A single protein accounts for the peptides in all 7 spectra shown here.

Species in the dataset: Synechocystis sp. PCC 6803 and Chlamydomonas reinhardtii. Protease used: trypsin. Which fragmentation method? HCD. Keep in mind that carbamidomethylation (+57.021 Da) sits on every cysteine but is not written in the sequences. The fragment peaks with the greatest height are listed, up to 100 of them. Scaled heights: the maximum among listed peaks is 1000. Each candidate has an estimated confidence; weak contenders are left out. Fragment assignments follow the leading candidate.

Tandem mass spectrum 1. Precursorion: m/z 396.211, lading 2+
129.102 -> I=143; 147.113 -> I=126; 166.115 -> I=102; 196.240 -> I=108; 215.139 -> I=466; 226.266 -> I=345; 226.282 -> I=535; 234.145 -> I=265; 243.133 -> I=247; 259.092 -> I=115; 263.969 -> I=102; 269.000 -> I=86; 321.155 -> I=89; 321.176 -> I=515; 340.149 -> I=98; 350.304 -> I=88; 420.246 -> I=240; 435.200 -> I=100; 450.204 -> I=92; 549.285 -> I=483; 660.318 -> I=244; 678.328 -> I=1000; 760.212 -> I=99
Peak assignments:
147.113,y_1 +K
234.145,y_2 +S
321.176,y_3 +S
420.246,y_4 +V
549.285,y_5 +E
678.328,y_6 +E
243.133,b_2 +IE
129.102,y_1-H2O
660.318,y_6-H2O
215.139,a_2
259.092,int(EE)
ID: IEEVSSK (high, 99%)

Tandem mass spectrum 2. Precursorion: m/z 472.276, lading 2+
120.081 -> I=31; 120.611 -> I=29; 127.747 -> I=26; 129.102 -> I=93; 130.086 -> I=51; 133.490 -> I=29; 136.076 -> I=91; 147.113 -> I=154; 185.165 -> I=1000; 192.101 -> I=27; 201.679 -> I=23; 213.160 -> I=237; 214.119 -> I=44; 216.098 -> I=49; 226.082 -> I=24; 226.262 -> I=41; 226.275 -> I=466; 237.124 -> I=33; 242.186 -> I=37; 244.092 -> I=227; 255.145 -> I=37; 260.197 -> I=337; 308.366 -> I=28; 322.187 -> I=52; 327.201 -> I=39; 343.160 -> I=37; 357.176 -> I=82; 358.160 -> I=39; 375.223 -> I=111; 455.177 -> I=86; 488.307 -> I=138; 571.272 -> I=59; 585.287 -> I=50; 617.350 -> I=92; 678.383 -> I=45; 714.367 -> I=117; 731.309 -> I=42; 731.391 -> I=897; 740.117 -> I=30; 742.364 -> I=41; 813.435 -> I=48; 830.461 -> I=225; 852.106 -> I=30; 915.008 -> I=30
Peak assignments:
147.113,y_1 +K
260.197,y_2 +I
375.223,y_3 +D
488.307,y_4 +L
617.350,y_5 +E
731.391,y_6 +N
830.461,y_7 +V
213.160,b_2 +LV
327.201,b_3 +N
129.102,y_1-H2O
130.086,y_1-NH3
242.186,y_2-H2O
714.367,y_6-NH3
813.435,y_7-NH3
185.165,a_2
214.119,int(VN)
216.098,int(NE-CO)
226.082,int(NE-H2O)
244.092,int(NE)
343.160,int(VNE)
357.176,int(NEL)
358.160,int(ELD)
ID: LVNELDIK (high, 99%)

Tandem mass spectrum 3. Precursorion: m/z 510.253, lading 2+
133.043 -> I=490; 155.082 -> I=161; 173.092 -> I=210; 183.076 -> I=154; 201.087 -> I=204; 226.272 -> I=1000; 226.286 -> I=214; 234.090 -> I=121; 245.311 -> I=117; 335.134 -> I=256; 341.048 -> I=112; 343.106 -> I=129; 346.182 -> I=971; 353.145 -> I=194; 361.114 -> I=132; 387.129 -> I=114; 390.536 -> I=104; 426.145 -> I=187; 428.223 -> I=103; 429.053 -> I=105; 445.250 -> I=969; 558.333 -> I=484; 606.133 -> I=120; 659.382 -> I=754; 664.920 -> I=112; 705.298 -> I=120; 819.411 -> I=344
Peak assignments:
346.182,y_3 +GNR
445.250,y_4 +V
558.333,y_5 +L
659.382,y_6 +T
819.411,y_7 +C
201.087,b_2 +EA
361.114,b_3 +C
428.223,y_4-NH3
183.076,b_2-H2O
343.106,b_3-H2O
173.092,a_2
133.043,immonium C(cam)
ID: EACTLVGNR (high, 99%)

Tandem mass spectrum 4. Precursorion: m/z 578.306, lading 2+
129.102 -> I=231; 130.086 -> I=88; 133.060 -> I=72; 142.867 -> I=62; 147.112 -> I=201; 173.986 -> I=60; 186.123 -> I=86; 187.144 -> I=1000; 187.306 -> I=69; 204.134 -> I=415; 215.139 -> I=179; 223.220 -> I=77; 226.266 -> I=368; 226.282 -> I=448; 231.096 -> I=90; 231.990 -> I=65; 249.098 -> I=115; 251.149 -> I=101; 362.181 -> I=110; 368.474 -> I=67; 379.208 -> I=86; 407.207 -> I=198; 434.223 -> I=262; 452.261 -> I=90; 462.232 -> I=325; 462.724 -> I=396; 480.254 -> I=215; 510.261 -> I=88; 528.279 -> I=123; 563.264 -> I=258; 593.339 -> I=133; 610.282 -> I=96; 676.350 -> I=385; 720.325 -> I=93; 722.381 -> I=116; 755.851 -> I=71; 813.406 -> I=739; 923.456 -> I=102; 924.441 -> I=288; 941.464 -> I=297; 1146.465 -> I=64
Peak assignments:
147.112,y_1 +K
204.134,y_2 +G
434.223,y_4 +TE
563.264,y_5 +E
676.350,y_6 +I
813.406,y_7 +H
407.207,y_7(2+)
941.464,y_8 +Q
215.139,b_2 +TL
480.254,b_4 +QH
593.339,b_5 +I
722.381,b_6 +E
129.102,y_1-H2O
130.086,y_1-NH3
186.123,y_2-H2O
923.456,y_8-H2O
924.441,y_8-NH3
462.232,y_8-H2O(2+)
462.724,y_8-NH3(2+)
187.144,a_2
452.261,a_4
231.096,int(ET)
251.149,int(HI)
379.208,int(LQH)
ID: TLQHIETEGK (high, 99%)

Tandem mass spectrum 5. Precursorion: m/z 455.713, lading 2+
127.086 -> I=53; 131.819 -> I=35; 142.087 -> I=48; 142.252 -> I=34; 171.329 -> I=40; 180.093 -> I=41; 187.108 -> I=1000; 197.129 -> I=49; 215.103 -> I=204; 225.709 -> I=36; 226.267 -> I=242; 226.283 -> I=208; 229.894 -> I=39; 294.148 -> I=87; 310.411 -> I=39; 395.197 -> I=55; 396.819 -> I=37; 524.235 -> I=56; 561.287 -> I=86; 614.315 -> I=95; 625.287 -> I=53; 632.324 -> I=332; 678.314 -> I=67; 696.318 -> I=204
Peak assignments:
294.148,y_2 +M[Oxidation]K
395.197,y_3 +T
524.235,y_4 +E
625.287,y_5 +T
696.318,y_6 +A
215.103,b_2 +DV
561.287,y_5-CH4SO
632.324,y_6-CH4SO
678.314,y_6-H2O
187.108,a_2
ID: DVATETM[Oxidation]K (high, 99%)

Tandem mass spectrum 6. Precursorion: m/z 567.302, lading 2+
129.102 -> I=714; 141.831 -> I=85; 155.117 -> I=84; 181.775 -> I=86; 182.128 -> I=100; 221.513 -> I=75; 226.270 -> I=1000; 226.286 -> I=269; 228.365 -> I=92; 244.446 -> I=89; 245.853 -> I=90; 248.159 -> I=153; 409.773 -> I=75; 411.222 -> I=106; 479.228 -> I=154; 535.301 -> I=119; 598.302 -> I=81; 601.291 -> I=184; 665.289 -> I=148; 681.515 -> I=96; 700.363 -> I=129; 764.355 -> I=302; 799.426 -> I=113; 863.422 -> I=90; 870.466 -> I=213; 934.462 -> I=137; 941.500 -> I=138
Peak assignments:
479.228,y_4
665.289,y_6 +AD
764.355,y_7 +V
863.422,y_8 +V
934.462,y_9 +A
129.102,y_1-H2O
601.291,y_6-CH4SO
700.363,y_7-CH4SO
799.426,y_8-CH4SO
870.466,y_9-CH4SO
941.500,y_10-CH4SO
182.128,b_2-H2O
535.301,parent-CH4SO(2+)
ID: KAAVVADNM[Oxidation]AK (high, 99%)

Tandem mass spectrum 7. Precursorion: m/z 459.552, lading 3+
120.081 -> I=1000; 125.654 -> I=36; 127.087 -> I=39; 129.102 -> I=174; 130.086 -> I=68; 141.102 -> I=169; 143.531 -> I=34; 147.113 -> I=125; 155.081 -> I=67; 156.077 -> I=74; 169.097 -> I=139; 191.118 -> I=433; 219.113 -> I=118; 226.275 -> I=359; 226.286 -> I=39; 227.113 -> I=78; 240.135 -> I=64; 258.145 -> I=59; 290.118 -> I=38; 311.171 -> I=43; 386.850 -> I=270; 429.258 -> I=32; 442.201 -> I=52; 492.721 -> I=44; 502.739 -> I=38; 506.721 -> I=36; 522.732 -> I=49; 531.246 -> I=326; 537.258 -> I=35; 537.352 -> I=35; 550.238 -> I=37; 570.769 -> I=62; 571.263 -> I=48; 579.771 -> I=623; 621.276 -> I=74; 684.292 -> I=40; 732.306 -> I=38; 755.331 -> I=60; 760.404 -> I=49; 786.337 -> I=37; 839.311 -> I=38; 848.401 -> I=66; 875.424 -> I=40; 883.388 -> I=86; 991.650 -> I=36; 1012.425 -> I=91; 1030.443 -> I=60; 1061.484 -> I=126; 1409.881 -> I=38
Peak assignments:
147.113,y_1 +K
760.404,y_6
875.424,y_7 +D
502.739,y_8(2+) +E
1061.484,y_9 +G
531.246,y_9(2+)
579.771,y_10(2+) +P
386.850,y_10(3+)
219.113,b_2 +FA
129.102,y_1-H2O
130.086,y_1-NH3
258.145,y_2-H2O
522.732,y_9-NH3(2+)
570.769,y_10-H2O(2+)
571.263,y_10-NH3(2+)
191.118,a_2
127.087,int(PG-CO)
141.102,int(AP-CO)
155.081,int(PG)
169.097,int(AP)
684.292,int(PGEDRE)
120.081,immonium F
ID: FAPGEDREAQEK (high, 99%)

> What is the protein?
Elongation factor 3 (CHLRE_04g222700v5, A8ISZ1, Chlamydomonas reinhardtii).

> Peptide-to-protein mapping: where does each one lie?
IEEVSSK (13-19), DVATETMK (200-207), EACTLVGNR (208-216), KAAVVADNMAK (277-287), TLQHIETEGK (328-337), FAPGEDREAQEK (781-792), LVNELDIK (864-871).

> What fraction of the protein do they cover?
Coverage = 65/1053 residues = 6%.